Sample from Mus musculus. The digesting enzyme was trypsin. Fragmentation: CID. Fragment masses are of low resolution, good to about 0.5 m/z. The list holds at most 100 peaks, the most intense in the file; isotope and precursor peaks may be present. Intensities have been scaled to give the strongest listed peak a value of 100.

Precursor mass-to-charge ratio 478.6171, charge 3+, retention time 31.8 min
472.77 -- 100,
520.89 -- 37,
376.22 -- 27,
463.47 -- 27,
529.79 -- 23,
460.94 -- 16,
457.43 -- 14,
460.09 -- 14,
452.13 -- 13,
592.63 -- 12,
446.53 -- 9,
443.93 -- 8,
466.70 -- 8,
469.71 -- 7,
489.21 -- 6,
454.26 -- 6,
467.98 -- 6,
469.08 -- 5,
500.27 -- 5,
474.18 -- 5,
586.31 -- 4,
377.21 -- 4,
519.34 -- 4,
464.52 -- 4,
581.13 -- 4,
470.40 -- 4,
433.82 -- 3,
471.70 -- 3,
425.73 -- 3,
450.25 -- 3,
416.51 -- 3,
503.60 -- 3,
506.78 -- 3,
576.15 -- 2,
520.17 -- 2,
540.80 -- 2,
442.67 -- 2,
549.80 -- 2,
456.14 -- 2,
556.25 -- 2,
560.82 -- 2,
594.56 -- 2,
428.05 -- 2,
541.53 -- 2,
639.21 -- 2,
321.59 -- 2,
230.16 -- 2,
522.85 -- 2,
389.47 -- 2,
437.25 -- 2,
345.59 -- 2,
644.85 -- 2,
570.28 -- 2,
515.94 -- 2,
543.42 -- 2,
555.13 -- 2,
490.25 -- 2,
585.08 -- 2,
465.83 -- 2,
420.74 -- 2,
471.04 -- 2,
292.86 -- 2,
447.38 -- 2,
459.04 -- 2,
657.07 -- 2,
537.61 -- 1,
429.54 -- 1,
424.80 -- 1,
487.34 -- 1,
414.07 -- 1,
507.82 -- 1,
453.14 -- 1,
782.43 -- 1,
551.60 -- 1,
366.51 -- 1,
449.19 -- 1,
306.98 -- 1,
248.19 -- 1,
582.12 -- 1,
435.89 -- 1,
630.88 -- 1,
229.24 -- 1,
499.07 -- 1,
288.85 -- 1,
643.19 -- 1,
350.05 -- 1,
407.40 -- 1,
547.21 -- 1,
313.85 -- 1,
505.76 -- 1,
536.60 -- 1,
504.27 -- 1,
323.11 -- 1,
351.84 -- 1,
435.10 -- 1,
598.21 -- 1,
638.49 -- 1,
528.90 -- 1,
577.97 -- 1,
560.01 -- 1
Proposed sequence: [TMT6plex]-VQAESNSIK[TMT6plex]
Confidence: fairly confident, 95%
Competing matches: none
Chemical formula: C56[13C]8H110N14[15N]2O20; Mass error: +0.2 ppm; From protein: Fibronectin type-III domain-containing protein 3A (Fndc3a, Q8BX90); Protein positions: 347-355; Species: Mus musculus; Measured neutral mass: 1432.829 Da
Assigned peaks: y1 (376.22), b2 (457.43), b8++ (529.79), b8-H2O++ (520.89), a3 (500.27), p-H2O+++ (472.77), y1 isotope (377.21)